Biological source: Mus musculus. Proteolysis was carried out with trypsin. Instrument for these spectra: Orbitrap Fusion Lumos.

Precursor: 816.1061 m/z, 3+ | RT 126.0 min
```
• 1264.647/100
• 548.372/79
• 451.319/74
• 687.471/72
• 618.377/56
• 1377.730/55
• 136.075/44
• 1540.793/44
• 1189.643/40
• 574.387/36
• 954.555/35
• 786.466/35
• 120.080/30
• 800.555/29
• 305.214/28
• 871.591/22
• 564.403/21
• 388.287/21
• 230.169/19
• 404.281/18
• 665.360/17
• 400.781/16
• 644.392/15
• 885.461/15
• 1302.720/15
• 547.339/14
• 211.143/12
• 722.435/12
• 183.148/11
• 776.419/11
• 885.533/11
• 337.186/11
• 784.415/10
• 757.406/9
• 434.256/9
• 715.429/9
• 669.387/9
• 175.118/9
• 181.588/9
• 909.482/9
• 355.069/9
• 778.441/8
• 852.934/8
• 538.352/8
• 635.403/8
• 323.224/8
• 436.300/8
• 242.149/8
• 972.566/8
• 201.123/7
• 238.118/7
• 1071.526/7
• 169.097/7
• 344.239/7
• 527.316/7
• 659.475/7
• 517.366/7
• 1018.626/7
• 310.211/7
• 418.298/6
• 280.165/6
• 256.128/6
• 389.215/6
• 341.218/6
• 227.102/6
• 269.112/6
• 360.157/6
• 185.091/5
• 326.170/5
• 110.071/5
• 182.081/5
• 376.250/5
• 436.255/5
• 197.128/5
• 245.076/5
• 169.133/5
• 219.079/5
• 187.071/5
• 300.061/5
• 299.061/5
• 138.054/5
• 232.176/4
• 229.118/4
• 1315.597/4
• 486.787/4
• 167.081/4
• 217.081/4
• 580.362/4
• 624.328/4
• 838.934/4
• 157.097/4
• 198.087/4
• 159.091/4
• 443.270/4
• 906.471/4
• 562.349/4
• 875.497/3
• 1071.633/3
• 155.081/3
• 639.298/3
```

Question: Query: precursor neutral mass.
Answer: In daltons, 2445.296, from (m/z − 1.00728) × 3.

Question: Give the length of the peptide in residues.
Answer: The peptide has 16 residues.

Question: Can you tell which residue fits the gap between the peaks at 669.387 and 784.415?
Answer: The interval measures 115.028 and matches aspartate (D), residue mass 115.027.

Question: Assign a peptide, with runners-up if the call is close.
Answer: (tmtpro)-VLGILAM(ox)IDEGETDW(diox)K(tmtpro) (90%)

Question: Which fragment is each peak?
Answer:
  159.09 imm W
  305.21 intact tag
  404.28 b1
  451.32 y1
  517.37 b2
  574.39 b3
  659.48 a4
  669.39 y2
  687.47 b4
  784.42 y3
  800.56 b5
  871.59 b6
  885.46 y4
  1018.63 b7
  1071.53 y6
  1315.60 y8

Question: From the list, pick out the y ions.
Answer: y1, y2, y3, y4, y6 and y8.

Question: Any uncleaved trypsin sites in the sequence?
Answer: Missed cleavages: none.

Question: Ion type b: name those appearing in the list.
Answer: b1, b2, b3, b4, b5, b6 and b7.

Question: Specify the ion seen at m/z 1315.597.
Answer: m/z: 1315.597 | Ion: y8 | Description: the last 8 residues (DEGETDWK), charge 1+